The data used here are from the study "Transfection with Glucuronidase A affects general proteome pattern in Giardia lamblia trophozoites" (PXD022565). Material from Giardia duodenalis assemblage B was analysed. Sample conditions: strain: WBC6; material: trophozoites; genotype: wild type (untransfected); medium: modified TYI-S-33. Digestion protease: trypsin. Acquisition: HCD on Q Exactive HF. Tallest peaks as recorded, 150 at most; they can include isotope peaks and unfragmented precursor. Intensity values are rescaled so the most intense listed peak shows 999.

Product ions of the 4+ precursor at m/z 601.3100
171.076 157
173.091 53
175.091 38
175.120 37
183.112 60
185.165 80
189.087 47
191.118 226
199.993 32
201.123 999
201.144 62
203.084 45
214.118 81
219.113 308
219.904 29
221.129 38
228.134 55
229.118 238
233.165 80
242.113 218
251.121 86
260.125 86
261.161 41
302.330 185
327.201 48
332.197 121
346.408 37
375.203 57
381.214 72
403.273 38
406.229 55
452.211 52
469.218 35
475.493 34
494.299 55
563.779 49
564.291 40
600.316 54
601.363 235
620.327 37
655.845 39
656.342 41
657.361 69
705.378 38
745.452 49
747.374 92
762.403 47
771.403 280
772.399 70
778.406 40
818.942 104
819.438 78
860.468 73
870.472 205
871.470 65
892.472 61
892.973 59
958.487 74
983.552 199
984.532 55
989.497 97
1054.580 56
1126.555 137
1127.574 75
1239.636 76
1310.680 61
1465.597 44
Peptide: DLSTAMFLNVALHELFGHGTTK
Chance of being right: 99%
Modified residues: none
Elemental formula: C108H168N28O32S
Precursor mass error: +0.4 ppm
Intensity explained: 42%
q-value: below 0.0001
Neutral mass: 2401.211 Da
Order taken from the database: D1-L2, S3-M6, F16-H18, G19-K22
Identified fragments:
ion	m/z
a2	201.123
b2	229.118
int STA-H2O	242.113
int STA	260.125
int LNV	327.201
int FLN	375.203
y4	406.229
y10(2+)	563.779
y11(2+)	620.327
y12(2+)	655.845
y12(2+)+i	656.342
y13(2+)	705.378
y7	747.374
y14(2+)	762.403
y15(2+)	818.942
y15(2+)+i	819.438
y8	860.468
y16(2+)	892.472
y16(2+)+i	892.973
y9	989.497
y10	1126.555
y11	1239.636
y12	1310.680